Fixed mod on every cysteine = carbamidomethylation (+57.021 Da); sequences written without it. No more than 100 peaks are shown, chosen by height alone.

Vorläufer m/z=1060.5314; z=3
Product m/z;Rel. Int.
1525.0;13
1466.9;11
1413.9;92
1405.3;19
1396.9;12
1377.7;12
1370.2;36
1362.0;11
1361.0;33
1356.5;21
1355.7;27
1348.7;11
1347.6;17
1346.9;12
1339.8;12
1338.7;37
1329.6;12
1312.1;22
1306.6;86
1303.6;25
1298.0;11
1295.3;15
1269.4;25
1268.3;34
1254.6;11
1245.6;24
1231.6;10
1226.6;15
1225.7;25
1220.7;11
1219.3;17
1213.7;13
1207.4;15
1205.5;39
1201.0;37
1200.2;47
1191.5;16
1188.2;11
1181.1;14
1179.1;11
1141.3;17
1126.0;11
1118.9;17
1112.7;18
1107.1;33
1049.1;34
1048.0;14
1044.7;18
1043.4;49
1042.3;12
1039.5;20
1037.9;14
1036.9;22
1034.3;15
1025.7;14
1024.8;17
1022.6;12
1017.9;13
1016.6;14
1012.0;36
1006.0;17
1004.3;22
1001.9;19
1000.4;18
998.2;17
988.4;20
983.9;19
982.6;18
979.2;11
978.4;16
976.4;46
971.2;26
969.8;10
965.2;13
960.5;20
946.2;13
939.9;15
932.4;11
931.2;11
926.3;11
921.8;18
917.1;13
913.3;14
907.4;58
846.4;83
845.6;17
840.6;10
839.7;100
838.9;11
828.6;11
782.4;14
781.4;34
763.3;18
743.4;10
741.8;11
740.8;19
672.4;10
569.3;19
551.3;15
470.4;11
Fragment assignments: 470.4 y4; 569.3 y5; 781.4 y7; 1347.6 y12; 828.6 y15++; 1141.3 y20++; 1205.5 y21++; 1254.6 y22++; 1312.1 y23++; 1405.3 y25++; 672.4 b7; 1225.7 b12; 1338.7 b13; 917.1 b17++; 960.5 b18++; 1004.3 b19++; 1118.9 b21++; 1200.2 b22++; 1306.6 b24++; 1355.7 b25++; 1012.0 b28+++; 551.3 y5-H2O; 763.3 b14++ or y7-H2O; 782.4 y7 iso1; 1226.6 b12 iso1; 1339.8 b13 iso1; 1348.7 y12 iso1
Peptide matches:
- LGVTADDVKNVIIWGNHSSTQYPDVN[Deamidated]HAK (confidence 0.90)
Chemical formula: C140H215N39O46 | Theoretical neutral mass: 3178.5683 Da | Precursor mass error: +1.3 ppm | Intensity explained: 29% | Bond coverage: 16 of 28 | Protein match: Malate dehydrogenase, cytoplasmic (Mdh1, P14152) | Taxon: Mus musculus | Precursor neutral mass: 3178.572 Da | Stretches of unproven order: L1-T4, A5-D6, N10-I12, G15-H17, T20-Q21, P23-D24, N26-A28

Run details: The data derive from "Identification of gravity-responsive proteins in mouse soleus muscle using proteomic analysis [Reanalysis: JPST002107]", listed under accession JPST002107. In terms of species, the sample is from Mus musculus. Recorded for this sample: strain: C57BL/6J; material: soleus muscle; treatment: hypergravity. Protease used: trypsin. MS/MS acquired on LTQ Orbitrap Elite. Fragments were measured at unit resolution, so match them within 0.5 m/z.